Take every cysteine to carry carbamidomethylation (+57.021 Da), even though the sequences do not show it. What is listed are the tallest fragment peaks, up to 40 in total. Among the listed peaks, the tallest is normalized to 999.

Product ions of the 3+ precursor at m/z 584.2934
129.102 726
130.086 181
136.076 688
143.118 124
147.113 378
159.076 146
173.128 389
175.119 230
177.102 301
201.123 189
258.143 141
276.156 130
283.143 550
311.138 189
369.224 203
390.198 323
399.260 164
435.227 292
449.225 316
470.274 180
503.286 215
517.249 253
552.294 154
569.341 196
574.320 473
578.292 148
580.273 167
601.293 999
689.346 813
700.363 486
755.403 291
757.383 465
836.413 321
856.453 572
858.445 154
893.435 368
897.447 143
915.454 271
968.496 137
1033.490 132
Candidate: VRESEVGTGFDALNEK, probability 99%
Mods: none; Chemical formula: C74H119N21O28; Precursor error: +2.9 ppm; Matched intensity: 60%; Bonds covered: 11 of 15; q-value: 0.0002; Neutral mass: 1749.858 Da; Residues whose order the peaks leave open: V1-E5
Fragment matches:
129.102 726 y1-H2O
130.086 181 y1-NH3
136.076 688 none
143.118 124 none
147.113 378 y1
159.076 146 int. GT
173.128 389 none
175.119 230 none
177.102 301 none
201.123 189 none
258.143 141 y2-H2O
276.156 130 y2
283.143 550 none
311.138 189 none
369.224 203 none
390.198 323 y3
399.260 164 none
435.227 292 none
449.225 316 b9-H2O^2+
470.274 180 none
503.286 215 y4
517.249 253 y10-H2O^2+
552.294 154 none
569.341 196 none
574.320 473 y5
578.292 148 precursor-H2O^3+
580.273 167 b11-H2O^2+
601.293 999 b5
689.346 813 y6
700.363 486 b6
755.403 291 none
757.383 465 b7
836.413 321 y7
856.453 572 none
858.445 154 none
893.435 368 y8
897.447 143 b9-H2O
915.454 271 b9
968.496 137 none
1033.490 132 y10-H2O

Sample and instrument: The peptides come from proteins digested with trypsin.